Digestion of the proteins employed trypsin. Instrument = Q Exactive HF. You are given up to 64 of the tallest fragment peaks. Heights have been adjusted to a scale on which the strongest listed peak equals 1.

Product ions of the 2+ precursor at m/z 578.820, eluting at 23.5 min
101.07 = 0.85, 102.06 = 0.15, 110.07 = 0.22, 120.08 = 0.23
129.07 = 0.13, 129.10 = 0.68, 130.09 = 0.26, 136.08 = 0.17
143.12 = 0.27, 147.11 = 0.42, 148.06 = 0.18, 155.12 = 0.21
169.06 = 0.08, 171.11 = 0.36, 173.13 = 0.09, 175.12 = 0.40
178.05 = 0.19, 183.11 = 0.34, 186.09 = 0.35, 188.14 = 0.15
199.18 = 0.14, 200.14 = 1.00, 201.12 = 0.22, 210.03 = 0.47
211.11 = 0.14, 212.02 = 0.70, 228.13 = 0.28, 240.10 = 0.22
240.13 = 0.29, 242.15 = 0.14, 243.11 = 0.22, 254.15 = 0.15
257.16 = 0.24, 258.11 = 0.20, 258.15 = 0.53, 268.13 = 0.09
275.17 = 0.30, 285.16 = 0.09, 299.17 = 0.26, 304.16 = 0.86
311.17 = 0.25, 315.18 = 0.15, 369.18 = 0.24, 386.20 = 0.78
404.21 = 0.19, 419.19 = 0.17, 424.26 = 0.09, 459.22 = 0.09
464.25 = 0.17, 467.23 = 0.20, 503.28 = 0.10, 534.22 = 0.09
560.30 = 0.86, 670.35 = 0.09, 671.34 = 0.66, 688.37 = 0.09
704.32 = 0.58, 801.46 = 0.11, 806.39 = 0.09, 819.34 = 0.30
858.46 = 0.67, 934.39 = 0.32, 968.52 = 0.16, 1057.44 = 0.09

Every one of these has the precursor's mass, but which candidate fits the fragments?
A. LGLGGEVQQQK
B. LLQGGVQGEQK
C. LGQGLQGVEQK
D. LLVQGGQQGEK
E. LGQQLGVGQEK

Choose C, LGQGLQGVEQK. The number of matched b and y ions is 3 for A, 4 for B, 9 for C, 1 for D and 6 for E.

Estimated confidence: very high
What each peak is:
101.07: Imm-Q
102.06: Imm-E
129.10: y1-H2O
130.09: y1-NH3
143.12: a2
147.11: y1
171.11: b2
243.11: internal GQG
257.16: y2-H2O
258.15: y2-NH3
275.17: y2
285.16: internal QGV
299.17: b3
386.20: y3-H2O
404.21: y3
503.28: y4
560.30: y5
670.35: y6-H2O
671.34: y6-NH3
688.37: y6
858.46: y8
968.52: y9-H2O